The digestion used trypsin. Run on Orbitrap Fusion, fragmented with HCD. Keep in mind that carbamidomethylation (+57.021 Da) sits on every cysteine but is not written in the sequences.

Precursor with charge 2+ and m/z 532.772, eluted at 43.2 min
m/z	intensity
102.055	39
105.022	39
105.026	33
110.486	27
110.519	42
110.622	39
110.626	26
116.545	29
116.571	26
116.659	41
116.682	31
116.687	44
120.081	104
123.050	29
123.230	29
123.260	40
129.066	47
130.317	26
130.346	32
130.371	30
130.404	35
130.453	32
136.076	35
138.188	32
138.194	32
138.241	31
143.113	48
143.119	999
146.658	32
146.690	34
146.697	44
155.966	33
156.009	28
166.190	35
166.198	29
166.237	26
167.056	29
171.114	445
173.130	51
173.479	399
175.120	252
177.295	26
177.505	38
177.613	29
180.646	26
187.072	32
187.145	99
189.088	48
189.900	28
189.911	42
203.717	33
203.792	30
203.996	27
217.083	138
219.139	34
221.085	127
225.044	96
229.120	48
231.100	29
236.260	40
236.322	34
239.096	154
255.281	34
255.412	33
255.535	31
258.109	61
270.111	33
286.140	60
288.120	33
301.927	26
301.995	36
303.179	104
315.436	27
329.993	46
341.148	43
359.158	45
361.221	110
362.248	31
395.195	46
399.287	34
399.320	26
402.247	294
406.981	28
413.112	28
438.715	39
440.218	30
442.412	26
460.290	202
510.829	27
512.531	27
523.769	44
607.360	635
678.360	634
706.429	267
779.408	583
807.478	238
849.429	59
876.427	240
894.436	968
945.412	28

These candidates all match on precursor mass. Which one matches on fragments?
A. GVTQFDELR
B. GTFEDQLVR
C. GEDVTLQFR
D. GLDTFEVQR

Candidate D. Per candidate, the matched b and y ions number 1 for A, 1 for B, 2 for C and 8 for D.

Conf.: very strong
Annotation:
102.055	imm. E
120.081	imm. F
143.119	a2
171.114	b2
175.120	y1
189.088	internal DT-CO
217.083	internal DT
229.120	internal LD
286.140	b3
303.179	y2
402.247	y3
438.715	y7-H2O(2+)
523.769	p-H2O(2+)
678.360	y5
779.408	y6
876.427	y7-H2O
894.436	y7
Likely also present: AGETVFVSVR (2+), giving b2 129.066, b3 258.109, b4 359.158, y3 361.221, y4 460.290, y5 607.360, y6 706.429, y7 807.478